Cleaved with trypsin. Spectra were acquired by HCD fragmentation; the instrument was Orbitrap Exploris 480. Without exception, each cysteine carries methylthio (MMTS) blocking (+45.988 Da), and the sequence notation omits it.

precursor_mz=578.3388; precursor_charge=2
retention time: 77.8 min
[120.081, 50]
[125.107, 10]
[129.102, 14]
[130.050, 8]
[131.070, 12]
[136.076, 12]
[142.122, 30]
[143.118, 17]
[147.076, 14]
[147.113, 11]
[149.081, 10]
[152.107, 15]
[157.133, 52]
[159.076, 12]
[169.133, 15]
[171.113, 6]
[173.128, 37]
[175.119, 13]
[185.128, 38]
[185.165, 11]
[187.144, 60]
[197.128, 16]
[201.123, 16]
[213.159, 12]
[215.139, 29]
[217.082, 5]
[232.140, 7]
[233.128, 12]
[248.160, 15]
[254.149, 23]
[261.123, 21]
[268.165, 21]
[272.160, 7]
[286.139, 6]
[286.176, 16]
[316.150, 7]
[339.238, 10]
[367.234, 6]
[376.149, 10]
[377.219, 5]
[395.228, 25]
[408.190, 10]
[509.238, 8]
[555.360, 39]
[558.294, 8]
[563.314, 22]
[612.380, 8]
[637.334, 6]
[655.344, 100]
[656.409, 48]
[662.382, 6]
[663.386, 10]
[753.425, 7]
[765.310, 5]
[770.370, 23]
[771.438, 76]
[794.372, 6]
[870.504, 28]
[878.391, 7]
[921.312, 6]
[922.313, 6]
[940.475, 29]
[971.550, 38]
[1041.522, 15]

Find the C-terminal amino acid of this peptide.
Arginine [R].

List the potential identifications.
{"ALTVDTPILGR": 0.99}

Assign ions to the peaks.
175.119 is y1 | 232.140 is y2 | 555.360 is y5 | 656.409 is y6 | 771.438 is y7 | 870.504 is y8 | 971.550 is y9 | 185.128 is b2 | 286.176 is b3 | 753.425 is y7-H2O | 377.219 is y7-H2O++ | 268.165 is b3-H2O | 367.234 is b4-H2O | 157.133 is a2 | 316.150 is internal TVD

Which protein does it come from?
(S)-2-hydroxy-acid oxidase (Mp_1g01210, A0AAF6AK88), residues 158 to 168 (shared; other genes: 1).

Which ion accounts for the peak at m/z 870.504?
You are looking at y8 at m/z 870.504, which corresponds to the last 8 residues (VDTPILGR), charge 1+.

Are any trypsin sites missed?
No missed sites.

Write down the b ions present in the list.
b2 and b3.